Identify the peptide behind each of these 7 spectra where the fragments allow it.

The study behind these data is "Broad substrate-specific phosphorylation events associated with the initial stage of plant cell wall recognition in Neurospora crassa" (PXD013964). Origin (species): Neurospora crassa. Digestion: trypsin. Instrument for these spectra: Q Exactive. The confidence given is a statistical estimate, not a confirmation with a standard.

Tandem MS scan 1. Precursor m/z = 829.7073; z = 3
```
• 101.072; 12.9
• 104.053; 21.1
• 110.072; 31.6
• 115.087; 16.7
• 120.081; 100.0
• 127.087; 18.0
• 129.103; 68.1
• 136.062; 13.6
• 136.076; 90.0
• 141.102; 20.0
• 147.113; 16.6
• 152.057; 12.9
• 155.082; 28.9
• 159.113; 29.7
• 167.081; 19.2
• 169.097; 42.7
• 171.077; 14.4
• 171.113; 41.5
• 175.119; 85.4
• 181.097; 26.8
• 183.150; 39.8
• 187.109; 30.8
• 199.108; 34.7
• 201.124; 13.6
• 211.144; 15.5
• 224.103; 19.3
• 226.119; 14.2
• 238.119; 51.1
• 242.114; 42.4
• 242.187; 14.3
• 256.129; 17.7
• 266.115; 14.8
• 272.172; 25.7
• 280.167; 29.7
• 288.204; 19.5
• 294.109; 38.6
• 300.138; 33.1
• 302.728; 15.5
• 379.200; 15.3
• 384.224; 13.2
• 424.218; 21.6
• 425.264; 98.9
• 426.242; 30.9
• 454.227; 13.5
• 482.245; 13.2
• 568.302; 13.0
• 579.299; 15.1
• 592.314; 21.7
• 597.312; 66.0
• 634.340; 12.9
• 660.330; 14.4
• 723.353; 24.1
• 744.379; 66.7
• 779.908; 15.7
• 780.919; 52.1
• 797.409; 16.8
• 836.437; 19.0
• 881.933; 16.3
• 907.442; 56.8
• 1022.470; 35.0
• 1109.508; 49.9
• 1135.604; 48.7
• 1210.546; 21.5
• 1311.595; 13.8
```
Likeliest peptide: SGPLS[+79.9663]PAMLSGPTTSDYFGDHIR selected as M+1, fairly high
Labelled peaks: 104.053 -> M immonium, 110.072 -> H immonium, 120.081 -> F immonium, 127.087 -> int GP-28, 136.076 -> Y immonium, 141.102 -> int PA-28, 155.082 -> int GP, 169.097 -> int PA, 171.113 -> int PT-28, 175.119 -> y1, 181.097 -> int PT-18, 183.150 -> int PL-28, 199.108 -> int PT, 201.124 -> int LS, 211.144 -> int PL, 224.103 -> b3-18, 238.119 -> int GPT-18, 242.114 -> b3, 256.129 -> int GPT, 288.204 -> y2, 300.138 -> int PAM, 424.218 -> b5-98, 425.264 -> y3, 454.227 -> y7^2, 579.299 -> y5-18, 592.314 -> b7-98, 597.312 -> y5, 723.353 -> b8-98, 744.379 -> y6, 836.437 -> b9-98, 907.442 -> y7, 1022.470 -> y8, 1109.508 -> y9, 1210.546 -> y10, 1311.595 -> y11

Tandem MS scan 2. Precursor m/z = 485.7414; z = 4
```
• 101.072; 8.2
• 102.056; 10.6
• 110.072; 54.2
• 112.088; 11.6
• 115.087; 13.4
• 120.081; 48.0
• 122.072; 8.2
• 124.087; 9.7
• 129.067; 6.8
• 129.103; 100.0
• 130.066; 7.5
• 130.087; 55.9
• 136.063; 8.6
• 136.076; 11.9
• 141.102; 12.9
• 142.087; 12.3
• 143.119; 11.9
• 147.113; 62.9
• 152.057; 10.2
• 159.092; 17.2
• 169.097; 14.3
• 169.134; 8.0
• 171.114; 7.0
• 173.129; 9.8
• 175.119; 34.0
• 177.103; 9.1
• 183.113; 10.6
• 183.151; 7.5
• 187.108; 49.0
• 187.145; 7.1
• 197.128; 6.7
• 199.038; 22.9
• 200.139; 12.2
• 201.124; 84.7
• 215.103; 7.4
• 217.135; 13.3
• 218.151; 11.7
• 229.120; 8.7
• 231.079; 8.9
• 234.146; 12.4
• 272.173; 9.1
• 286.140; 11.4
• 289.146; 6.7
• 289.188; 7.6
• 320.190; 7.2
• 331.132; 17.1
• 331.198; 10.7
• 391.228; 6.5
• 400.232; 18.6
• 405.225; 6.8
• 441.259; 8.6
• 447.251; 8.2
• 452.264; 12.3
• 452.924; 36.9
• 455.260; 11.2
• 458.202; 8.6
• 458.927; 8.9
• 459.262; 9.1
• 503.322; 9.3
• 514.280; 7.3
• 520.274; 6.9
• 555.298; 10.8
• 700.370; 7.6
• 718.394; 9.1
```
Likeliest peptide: unknown

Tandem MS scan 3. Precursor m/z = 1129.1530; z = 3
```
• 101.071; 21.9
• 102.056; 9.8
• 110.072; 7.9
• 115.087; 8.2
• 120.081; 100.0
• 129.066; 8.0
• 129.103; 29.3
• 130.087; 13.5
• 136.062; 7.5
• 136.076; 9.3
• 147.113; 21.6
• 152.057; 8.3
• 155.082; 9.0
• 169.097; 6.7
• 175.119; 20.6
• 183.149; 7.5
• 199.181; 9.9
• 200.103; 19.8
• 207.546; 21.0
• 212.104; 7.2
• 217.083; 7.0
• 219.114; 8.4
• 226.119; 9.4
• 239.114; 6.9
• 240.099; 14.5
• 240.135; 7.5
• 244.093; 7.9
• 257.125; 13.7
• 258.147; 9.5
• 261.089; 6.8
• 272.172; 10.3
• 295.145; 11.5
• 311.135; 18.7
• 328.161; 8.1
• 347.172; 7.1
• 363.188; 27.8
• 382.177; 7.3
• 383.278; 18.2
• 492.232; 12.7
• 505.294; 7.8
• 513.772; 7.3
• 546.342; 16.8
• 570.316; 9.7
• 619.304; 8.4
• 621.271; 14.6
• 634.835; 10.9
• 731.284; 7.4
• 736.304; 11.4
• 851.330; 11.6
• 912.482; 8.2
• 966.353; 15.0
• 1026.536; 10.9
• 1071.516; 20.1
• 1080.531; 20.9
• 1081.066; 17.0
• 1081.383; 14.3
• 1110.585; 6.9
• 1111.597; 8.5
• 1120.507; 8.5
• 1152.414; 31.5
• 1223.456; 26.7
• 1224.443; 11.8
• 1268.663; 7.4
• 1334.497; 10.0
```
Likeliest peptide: not identified

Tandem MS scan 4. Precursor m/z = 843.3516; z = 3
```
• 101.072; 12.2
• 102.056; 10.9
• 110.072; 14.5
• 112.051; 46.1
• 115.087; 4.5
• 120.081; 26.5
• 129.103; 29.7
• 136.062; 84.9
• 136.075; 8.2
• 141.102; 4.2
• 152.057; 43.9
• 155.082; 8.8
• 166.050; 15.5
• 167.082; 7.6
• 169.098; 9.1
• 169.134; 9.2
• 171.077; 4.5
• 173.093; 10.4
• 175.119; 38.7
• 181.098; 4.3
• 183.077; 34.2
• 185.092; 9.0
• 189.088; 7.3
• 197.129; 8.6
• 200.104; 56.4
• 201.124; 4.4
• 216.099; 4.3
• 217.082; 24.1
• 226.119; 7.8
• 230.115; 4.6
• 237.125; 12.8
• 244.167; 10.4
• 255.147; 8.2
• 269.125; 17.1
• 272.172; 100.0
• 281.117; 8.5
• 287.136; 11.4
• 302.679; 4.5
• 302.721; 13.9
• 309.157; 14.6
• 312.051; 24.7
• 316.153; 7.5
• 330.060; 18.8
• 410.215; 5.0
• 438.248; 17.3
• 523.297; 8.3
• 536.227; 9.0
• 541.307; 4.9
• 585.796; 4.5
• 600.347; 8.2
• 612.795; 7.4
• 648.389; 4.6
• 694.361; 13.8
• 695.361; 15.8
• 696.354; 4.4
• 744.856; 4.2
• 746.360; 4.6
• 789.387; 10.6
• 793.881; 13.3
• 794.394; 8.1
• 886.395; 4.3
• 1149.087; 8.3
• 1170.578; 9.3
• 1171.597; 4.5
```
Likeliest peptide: no peptide assigned

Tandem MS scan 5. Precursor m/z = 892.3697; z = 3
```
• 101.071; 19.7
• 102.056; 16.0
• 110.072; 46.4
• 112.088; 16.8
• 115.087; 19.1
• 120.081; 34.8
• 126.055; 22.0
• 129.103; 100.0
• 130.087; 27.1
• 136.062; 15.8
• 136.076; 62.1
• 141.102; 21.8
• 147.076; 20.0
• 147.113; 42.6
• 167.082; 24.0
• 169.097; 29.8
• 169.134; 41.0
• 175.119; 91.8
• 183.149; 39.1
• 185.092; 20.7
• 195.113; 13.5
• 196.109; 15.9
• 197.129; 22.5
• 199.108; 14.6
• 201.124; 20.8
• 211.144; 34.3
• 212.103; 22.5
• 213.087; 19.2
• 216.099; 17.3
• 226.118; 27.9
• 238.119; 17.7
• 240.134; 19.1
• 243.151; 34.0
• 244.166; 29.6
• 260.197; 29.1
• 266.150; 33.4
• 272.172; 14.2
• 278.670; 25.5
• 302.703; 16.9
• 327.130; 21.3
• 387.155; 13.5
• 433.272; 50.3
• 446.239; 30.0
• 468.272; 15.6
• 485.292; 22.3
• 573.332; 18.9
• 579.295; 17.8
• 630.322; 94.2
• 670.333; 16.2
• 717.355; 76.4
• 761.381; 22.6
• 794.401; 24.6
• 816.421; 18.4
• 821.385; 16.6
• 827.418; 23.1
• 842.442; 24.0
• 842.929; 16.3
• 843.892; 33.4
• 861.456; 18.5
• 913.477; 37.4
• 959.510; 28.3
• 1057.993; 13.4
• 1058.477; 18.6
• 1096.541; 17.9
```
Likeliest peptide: no reliable match

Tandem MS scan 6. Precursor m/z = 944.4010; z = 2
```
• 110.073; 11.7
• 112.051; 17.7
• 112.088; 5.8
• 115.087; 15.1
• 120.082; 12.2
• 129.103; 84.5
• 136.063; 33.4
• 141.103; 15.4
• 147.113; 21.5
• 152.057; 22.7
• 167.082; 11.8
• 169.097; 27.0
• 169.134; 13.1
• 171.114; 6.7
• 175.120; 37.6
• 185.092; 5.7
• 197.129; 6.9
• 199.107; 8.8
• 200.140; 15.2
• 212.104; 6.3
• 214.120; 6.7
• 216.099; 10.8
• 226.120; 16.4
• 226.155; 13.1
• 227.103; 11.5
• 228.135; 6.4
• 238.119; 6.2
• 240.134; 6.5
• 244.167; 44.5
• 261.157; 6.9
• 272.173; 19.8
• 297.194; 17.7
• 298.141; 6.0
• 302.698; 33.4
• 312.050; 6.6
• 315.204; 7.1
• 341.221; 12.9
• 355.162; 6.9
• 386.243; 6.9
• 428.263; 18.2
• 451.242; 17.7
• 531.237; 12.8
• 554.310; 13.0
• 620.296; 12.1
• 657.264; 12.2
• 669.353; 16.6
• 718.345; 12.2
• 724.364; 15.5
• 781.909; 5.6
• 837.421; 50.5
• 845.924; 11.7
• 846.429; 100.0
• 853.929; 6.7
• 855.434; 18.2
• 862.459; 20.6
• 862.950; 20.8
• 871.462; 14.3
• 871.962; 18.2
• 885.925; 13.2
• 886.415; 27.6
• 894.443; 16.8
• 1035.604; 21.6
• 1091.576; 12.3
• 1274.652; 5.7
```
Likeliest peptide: no reliable match

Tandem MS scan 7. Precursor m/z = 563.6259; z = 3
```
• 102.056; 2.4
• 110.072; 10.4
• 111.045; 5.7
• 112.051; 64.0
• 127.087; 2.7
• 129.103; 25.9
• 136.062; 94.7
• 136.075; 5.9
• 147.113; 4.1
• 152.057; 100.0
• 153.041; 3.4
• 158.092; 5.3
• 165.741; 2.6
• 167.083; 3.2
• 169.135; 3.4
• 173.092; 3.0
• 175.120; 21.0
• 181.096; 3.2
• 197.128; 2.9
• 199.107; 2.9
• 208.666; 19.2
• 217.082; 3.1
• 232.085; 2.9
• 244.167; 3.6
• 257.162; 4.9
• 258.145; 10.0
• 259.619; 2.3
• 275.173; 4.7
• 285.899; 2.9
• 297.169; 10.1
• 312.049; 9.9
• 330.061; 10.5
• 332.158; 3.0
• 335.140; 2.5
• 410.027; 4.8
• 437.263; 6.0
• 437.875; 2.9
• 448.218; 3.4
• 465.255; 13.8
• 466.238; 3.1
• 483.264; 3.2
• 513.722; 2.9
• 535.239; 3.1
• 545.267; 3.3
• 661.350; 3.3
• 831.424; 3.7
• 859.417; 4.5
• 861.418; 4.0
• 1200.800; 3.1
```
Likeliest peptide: unidentified